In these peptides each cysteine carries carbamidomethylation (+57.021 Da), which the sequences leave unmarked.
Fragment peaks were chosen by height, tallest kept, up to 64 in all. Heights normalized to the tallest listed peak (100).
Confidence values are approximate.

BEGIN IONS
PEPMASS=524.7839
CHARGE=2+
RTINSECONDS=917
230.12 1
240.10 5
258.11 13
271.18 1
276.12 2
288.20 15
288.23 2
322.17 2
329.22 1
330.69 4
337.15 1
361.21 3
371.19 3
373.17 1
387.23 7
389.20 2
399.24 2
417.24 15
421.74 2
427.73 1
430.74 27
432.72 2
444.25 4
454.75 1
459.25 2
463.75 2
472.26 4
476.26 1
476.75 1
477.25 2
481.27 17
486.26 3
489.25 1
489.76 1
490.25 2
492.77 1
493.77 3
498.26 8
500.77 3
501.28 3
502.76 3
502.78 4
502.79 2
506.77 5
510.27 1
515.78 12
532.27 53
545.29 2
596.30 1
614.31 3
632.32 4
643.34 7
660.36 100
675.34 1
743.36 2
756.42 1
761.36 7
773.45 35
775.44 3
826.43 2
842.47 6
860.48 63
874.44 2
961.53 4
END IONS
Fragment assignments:
- 258.11: b3-H2O
- 271.18: y2-NH3
- 276.12: b3
- 288.20: y2
- 322.17: y5-NH3++
- 330.69: y5++
- 361.21: a4
- 371.19: b4-H2O
- 387.23: y6++
- 389.20: b4
- 399.24: y3-H2O
- 417.24: y3
- 421.74: y7-H2O++
- 430.74: y7++
- 444.25: internal-SIKD
- 472.26: y8-H2O++
- 481.27: y8++
- 486.26: internal-IKDE
- 515.78: parent-H2O++
- 532.27: y4
- 614.31: b6-H2O
- 632.32: b6
- 643.34: y5-NH3
- 660.36: y5
- 743.36: b7-H2O
- 756.42: y6-NH3
- 761.36: b7
- 773.45: y6
- 842.47: y7-H2O
- 860.48: y7
- 874.44: b8
- 961.53: y8
Putative IDs:
1) STSIKDELR, 0.99
Mods: none
Calculated mass: 1047.5560 Da
Mass error: -2.7 ppm
Cleavages seen: 8 of 8
Observed mass: 1047.553 Da

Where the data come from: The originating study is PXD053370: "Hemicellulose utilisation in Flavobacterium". In terms of species, the sample is from Flavobacterium sp. F52. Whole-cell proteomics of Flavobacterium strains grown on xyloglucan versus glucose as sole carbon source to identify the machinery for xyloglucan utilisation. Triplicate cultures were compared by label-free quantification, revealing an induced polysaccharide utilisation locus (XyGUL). enzyme=trypsin. Tandem mass spectra were obtained on Orbitrap Fusion.